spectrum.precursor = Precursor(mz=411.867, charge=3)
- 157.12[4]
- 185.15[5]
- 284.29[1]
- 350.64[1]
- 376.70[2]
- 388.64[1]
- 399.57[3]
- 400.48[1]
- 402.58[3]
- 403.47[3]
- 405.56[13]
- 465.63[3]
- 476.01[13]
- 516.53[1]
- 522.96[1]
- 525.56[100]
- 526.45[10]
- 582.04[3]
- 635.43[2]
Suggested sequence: ALVDGHESSYR [99%]
Chemical formula: C52H80N16O19
Theoretical neutral mass: 1232.5786 Da
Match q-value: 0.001
Measured neutral mass: 1232.579 Da
Ion assignments: 525.56 [y(9) 2+] | 405.56 [b(8) 2+] | 476.01 [y(8) 2+] | 185.15 [b(2)] | 582.04 [y(10) 2+]

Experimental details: The origin of the sample is Selaginella moellendorffii. Sample details: run type: fraction series; material: green tissue; extract: native protein extract, size exclusion chromatography; fraction: SEC fraction 26. Proteins were subjected to digestion with trypsin. Acquisition was done on Orbitrap Fusion Lumos. Fragments were measured at unit resolution, so match them within 0.5 m/z.